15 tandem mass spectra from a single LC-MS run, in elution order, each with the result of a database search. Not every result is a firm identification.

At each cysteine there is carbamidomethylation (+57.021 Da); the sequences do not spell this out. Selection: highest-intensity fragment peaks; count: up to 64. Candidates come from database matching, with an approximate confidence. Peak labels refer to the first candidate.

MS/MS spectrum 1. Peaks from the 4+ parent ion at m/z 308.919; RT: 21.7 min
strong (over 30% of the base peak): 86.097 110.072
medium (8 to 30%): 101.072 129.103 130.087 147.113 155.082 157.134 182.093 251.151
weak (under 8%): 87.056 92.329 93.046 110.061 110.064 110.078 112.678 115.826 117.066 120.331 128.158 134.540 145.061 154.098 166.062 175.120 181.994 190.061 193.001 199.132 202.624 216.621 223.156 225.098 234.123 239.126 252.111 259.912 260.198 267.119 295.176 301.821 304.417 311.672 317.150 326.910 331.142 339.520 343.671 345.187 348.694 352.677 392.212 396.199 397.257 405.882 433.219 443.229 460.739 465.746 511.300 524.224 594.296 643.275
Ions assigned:
imm H	110.072
imm L/I	86.097
y1-H2O+	129.103
y1+	147.113
y1-NH3+	130.087
int. LH	251.151
b2-H2O+	182.093
a1+	101.072
y8++	460.739
y7++	392.212
y2+	260.198
int. HS	225.098
int. LH-CO	223.156
y4+	511.300
y3+	397.257
y6++	348.694
y9+++	345.187
y3++	199.132
imm N	87.056
int. NH	252.111
int. SG-CO	117.066
int. SG	145.061
b3-H2O+	295.176
b4-NH3+	433.219
y5-NH3++	311.672
b7-H2O++	352.677
b6+	594.296
precursor-H2O++++	304.417
b4-H2O++	216.621
Match: QALHSGQNHLK, probability 99%
Protein: Delta-1-pyrroline-5-carboxylate synthase (Aldh18a1, Q9Z110) | Precursor neutral mass: 1231.647 Da

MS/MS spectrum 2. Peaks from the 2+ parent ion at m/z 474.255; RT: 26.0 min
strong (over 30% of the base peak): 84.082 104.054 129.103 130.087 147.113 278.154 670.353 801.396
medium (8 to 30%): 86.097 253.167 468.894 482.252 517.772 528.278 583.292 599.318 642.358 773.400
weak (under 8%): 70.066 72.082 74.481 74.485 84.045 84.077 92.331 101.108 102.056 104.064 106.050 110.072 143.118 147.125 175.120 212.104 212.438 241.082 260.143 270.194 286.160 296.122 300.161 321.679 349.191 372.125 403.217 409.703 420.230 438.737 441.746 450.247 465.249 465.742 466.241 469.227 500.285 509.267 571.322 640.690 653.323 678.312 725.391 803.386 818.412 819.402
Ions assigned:
y1+	147.113
imm M	104.054
b6+	670.353
y1-NH3+	130.087
y1-H2O+	129.103
imm K-NH3	84.082
b7+	801.396
y2+	278.154
a7+	773.400
a6+	642.358
b5+	599.318
b4+	528.278
imm L/I	86.097
b2-NH3+	253.167
y2-H2O+	260.143
y4+	420.230
y3+	349.191
a5+	571.322
imm E-H2O	84.045
precursor-H2O++	465.249
imm K	101.108
y6+	678.312
b5++	300.161
b2+	270.194
precursor-NH3++	465.742
b6-NH3+	653.323
imm E	102.056
a4+	500.285
Match: LREEAAMK, probability 99%
Protein: Protein FAM162A (Fam162a, Q9D6U8) | Precursor neutral mass: 946.495 Da

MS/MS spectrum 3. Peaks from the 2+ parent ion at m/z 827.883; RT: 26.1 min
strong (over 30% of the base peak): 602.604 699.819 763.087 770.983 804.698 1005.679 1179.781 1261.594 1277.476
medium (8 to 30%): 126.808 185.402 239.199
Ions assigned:
y13+	1261.594
y14++	699.819
Match: GQAHGSGGLGEQSGEQR, probability 60%
Precursor neutral mass: 1653.751 Da

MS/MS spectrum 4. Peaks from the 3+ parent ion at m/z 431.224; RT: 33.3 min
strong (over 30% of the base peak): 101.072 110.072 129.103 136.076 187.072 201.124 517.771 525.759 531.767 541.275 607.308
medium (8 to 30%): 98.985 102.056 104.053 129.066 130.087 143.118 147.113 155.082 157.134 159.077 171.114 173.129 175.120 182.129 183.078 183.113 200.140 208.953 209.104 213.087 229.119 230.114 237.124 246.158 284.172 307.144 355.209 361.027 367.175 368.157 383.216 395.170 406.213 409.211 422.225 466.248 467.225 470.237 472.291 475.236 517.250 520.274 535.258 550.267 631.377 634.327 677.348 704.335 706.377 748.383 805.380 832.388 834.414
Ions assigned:
y5+	607.308
imm H	110.072
a2+	101.072
y9++	525.759
y1+	175.120
y6+	706.377
b2+	129.066
y3+	383.216
y4+	520.274
y8++	475.236
y7-NH3++	409.211
b11-H2O++	550.267
y2+	246.158
y9-NH3++	517.250
Match: AGLTDQVSHHAR, probability 99%
Protein: Atlastin-2 (Atl2, Q6PA06) | Precursor neutral mass: 1290.650 Da
Probable second peptide in the scan: QAGEVTYADAHK, charge 3, m/z 430.54; its peaks: y1+ 147.113, y2+ 284.172, y3+ 355.209, y4+ 470.237, y5+ 541.275, y6+ 704.335

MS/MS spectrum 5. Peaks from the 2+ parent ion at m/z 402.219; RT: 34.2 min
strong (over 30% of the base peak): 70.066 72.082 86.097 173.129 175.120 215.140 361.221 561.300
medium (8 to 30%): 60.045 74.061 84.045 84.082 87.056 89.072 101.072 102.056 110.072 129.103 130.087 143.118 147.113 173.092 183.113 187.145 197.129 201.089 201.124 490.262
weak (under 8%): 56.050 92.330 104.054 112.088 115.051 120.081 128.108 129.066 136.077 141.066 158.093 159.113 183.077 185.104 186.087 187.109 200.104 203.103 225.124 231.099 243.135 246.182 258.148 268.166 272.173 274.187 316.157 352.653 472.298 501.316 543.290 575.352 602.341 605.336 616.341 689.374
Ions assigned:
imm L/I	86.097
imm V	72.082
y3+	361.221
y1+	175.120
a2+	215.140
y5+	561.300
a1+	102.056
y4+	490.262
imm E-H2O	84.045
imm S	60.045
int. AE	201.089
int. AE-CO	173.092
b2-H2O+	225.124
b2+	243.135
int. SV-CO	159.113
imm R-NH3	112.088
int. SV	187.109
y1-NH3+	158.093
int. AE-H2O	183.077
y2+	274.187
y5-H2O+	543.290
Match: EIAESVR, probability 50%; else ELAESVR, probability 50%
Precursor neutral mass: 802.423 Da

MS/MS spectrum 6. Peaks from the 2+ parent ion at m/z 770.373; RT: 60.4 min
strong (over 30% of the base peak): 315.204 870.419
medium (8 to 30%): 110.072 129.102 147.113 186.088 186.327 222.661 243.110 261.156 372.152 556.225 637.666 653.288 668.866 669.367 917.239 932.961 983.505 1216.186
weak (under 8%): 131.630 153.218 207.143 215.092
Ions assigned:
y8+	870.419
y3+	315.204
y9+	983.505
int. QN	243.110
int. NQE	372.152
y1+	147.113
int. PEDVD	556.225
y1-H2O+	129.102
b2+	186.088
b6-NH3+	653.288
Match: GQNQELPEDVDPAK, probability 90%
Protein: Advillin (Avil, O88398) | Precursor neutral mass: 1538.731 Da

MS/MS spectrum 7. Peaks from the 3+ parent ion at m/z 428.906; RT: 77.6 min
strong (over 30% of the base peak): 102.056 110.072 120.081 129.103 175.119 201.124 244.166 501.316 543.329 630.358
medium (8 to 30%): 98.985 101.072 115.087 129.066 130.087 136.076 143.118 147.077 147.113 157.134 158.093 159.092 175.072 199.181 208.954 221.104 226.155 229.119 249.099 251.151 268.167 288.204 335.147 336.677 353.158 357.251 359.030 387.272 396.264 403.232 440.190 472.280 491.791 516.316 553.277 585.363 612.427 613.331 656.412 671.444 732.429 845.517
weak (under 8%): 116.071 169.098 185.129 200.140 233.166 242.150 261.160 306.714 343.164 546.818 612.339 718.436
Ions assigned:
y2+	244.166
imm F	120.081
imm H	110.072
y1-H2O+	129.103
y1+	147.113
a2+	147.077
y2-H2O+	226.155
b2+	175.072
y4+	472.280
y3+	357.251
y5+	585.363
y6+	732.429
y8++	491.791
y1-NH3+	130.087
int. SQH	353.158
y7+	845.517
int. SQH-H2O	335.147
b5+	553.277
b4+	440.190
imm Q	101.072
y9-H2O++	546.818
Match: SSQHLFLDLPK, probability 99%
Protein: Methionine--tRNA ligase, cytoplasmic (Mars1, Q68FL6) | Precursor neutral mass: 1283.696 Da

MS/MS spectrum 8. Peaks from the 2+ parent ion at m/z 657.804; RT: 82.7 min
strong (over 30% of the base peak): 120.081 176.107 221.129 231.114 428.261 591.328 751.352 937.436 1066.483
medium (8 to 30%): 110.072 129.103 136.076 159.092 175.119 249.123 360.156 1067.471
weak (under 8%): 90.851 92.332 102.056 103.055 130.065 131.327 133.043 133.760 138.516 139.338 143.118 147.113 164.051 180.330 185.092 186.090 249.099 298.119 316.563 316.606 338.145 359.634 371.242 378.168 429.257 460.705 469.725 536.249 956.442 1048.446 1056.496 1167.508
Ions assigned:
imm F	120.081
y7+	937.436
y6+	751.352
y5+	591.328
y8+	1066.483
y4+	428.261
a2+	221.129
b2-H2O+	231.114
imm Y	136.076
imm W	159.092
b2+	249.123
b3-H2O+	360.156
y1+	175.119
imm E	102.056
y8-H2O+	1048.446
y3+	371.242
y9+	1167.508
imm C(cam)	133.043
y7-NH3++	460.705
b3+	378.168
Match: FTEWCYGPVR, probability 99%
Protein: Transient receptor potential cation channel subfamily V member 2 (Trpv2, Q9WTR1) | Precursor neutral mass: 1313.593 Da

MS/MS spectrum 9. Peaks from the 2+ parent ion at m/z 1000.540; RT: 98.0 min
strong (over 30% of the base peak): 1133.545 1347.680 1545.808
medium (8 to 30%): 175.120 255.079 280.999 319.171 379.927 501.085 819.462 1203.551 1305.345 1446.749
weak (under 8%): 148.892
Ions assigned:
y11+	1133.545
y13+	1347.680
y15+	1545.808
y14+	1446.749
y1+	175.120
y3+	319.171
Match: IAGNVVVTLPTSTAELDGSR, probability 90%
Precursor neutral mass: 1999.065 Da

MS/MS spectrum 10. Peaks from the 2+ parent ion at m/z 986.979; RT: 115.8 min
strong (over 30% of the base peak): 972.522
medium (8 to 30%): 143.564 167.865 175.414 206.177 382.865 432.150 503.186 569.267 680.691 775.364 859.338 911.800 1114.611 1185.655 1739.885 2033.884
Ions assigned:
y10+	972.522
y12+	1114.611
y13+	1185.655
b4+	503.186
b8+	859.338
b3+	432.150
Match: [+42.0106]-MEEAEGVAAAPGPASGLAFR, probability 90%
Protein: Reticulophagy regulator 3 (Retreg3, Q9CQV4) | Precursor neutral mass: 1971.943 Da

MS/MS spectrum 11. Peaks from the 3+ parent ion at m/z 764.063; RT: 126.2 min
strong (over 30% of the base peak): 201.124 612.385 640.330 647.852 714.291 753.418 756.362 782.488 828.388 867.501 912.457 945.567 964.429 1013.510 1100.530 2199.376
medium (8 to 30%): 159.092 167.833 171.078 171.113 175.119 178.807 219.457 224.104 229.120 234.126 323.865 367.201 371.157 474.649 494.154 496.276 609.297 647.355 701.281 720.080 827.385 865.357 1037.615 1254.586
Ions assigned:
y7+	753.418
b7+	640.330
b12+	1254.586
y3+	367.201
y12++	647.355
b2+	171.113
Match: AVPTGDVEDLPCGLLLSSVGYK, probability 90%
Protein: NADPH:adrenodoxin oxidoreductase, mitochondrial (Fdxr, Q61578) | Precursor neutral mass: 2289.167 Da
Probable second peptide in the scan: WGEAGAEYVVESTGVFTTMEK, charge 3, m/z 764.36; its peaks: y5+ 609.297, y6+ 756.362, y8+ 912.457, y9+ 1013.510, y10+ 1100.530

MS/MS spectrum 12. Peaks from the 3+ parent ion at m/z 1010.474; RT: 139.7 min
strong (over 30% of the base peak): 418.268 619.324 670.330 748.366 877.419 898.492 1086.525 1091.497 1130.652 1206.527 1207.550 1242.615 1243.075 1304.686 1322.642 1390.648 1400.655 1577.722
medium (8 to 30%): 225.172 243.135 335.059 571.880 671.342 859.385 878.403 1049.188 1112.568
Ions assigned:
y7+	877.419
y10+	1206.527
y12+	1390.648
y6+	748.366
y9+	1091.497
y5+	619.324
b7+	859.385
Match: TEWEALELTDHQWALDDVEEELMAR, probability 90%
Protein: ER membrane protein complex subunit 3 (Emc3, Q99KI3) | Precursor neutral mass: 3028.400 Da

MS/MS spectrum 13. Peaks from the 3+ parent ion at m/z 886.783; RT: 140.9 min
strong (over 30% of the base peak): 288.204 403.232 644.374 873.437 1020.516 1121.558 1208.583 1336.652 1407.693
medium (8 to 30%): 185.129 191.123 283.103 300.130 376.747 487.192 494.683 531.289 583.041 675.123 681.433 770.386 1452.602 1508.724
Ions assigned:
y8+	1020.516
y2+	288.204
y9+	1121.558
y10+	1208.583
y7+	873.437
y12+	1407.693
y5+	644.374
y11+	1336.652
y3+	403.232
b8-NH3+	770.386
y13+	1508.724
b3+	300.130
b5-NH3+	487.192
y4+	531.289
int. AL	185.129
b3-NH3+	283.103
Match: NGQGFALVYSITAQSTFNDLQDLR, probability 99%
Precursor neutral mass: 2657.327 Da

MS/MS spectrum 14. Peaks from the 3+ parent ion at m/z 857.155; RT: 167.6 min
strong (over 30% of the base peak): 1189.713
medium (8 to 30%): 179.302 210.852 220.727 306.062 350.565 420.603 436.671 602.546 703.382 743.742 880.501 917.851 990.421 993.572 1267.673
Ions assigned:
y10+	1189.713
y7+	880.501
b11+	1267.673
y8+	993.572
Match: QNLQSFPEPLIIPVLYLTNLTR, probability 60%
Precursor neutral mass: 2568.443 Da

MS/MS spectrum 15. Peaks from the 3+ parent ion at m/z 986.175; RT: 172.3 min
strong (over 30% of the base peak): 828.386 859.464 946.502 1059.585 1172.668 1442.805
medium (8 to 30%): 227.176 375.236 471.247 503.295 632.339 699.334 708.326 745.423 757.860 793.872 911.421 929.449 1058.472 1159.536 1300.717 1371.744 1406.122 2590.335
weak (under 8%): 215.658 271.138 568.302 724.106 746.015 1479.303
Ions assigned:
y8+	946.502
y9+	1059.585
y10+	1172.668
y7+	859.464
y13+	1442.805
b7+	828.386
y3+	375.236
y5+	632.339
b4+	471.247
y4+	503.295
y11+	1300.717
b6+	699.334
b2+	227.176
y12+	1371.744
y6+	745.423
b9+	1058.472
b8-H2O+	911.421
b10+	1159.536
b5+	568.302
Match: LLEDPMETETQQVAAQLLSNLEQSLR, probability 99%
Protein: Adhesion G protein-coupled receptor E5 (Adgre5, E9QJS7) | Precursor neutral mass: 2955.503 Da

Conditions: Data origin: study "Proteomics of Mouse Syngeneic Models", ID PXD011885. The sample was prepared from Mus musculus. Ten commonly used mouse syngeneic tumor models were characterised by proteomics, alongside genomics and transcriptomics, to compare them with human tumors for immuno-oncology model selection. Cells grown in vitro and tumors grown in immunocompetent strain-matched mice were split into membrane-enriched and soluble fractions. These runs are membrane fractions, one per model. Peptides were generated by digestion with trypsin. Instrument and fragmentation method: Q Exactive, HCD.